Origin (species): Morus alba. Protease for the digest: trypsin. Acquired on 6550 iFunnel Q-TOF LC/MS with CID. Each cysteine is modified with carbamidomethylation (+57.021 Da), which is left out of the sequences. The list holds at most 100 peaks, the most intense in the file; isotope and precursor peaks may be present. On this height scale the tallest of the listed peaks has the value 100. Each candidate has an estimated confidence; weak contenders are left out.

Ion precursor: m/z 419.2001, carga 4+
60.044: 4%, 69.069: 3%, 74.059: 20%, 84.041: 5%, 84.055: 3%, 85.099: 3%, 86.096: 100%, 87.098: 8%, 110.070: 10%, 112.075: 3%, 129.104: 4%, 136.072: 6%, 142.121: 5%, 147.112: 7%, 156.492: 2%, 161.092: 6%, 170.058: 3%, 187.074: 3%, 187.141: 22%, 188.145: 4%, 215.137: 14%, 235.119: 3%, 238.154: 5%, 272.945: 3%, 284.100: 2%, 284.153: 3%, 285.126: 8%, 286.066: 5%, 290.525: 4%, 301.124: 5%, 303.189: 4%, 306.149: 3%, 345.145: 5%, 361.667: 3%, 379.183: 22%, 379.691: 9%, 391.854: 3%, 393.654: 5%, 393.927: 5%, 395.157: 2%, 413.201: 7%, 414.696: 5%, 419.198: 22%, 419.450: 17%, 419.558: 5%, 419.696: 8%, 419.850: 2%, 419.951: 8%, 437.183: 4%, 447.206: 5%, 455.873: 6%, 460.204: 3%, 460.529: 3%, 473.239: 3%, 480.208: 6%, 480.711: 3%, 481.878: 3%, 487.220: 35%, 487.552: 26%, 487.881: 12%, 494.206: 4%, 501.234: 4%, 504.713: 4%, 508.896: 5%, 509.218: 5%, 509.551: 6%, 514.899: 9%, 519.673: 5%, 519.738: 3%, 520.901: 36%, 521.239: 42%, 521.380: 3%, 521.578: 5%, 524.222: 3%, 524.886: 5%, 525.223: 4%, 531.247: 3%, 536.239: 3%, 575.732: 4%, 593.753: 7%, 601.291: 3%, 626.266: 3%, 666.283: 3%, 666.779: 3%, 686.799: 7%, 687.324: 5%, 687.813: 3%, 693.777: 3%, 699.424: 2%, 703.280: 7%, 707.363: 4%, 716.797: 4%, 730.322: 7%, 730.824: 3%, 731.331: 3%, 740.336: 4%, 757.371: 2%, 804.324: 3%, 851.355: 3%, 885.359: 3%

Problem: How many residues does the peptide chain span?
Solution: It contains 13 residues.

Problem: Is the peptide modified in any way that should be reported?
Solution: No modification to report.

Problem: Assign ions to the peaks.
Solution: 147.112: y(1) +K; 74.059: y(1)(2+); 473.239: y(3) +YY; 757.371: y(5) +FH; 379.183: y(5)(2+); 480.208: y(7)(2+) +SD; 686.799: y(10)(2+) +CRP; 730.322: y(11)(2+) +S; 487.220: y(11)(3+); 520.901: y(12)(3+) +T; 215.137: b(2) +IT; 740.336: y(5)-NH3; 519.738: y(8)-H2O(2+); 524.222: b(9)-NH3(2+); 187.141: a(2); 414.696: prec-H2O(4+); 419.198: prec(4+); 60.044: imm(S); 86.096: imm(L/I); 110.070: imm(H); 136.072: imm(Y); 87.098: imm(L/I) isotope; 188.145: a(2) isotope; 419.450: prec(4+) isotope; 480.711: y(7)(2+) isotope; 487.552: y(11)(3+) isotope; 521.239: y(12)(3+) isotope; 521.578: y(12)(3+) 2nd isotope; 730.824: y(11)(2+) isotope; 731.331: y(11)(2+) 2nd isotope

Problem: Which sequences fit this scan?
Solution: ITSCRPSDFHYYK (prob. 0.99)

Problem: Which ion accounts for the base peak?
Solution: That peak, m/z 86.096, is imm(L/I): the immonium ion of leucine or isoleucine.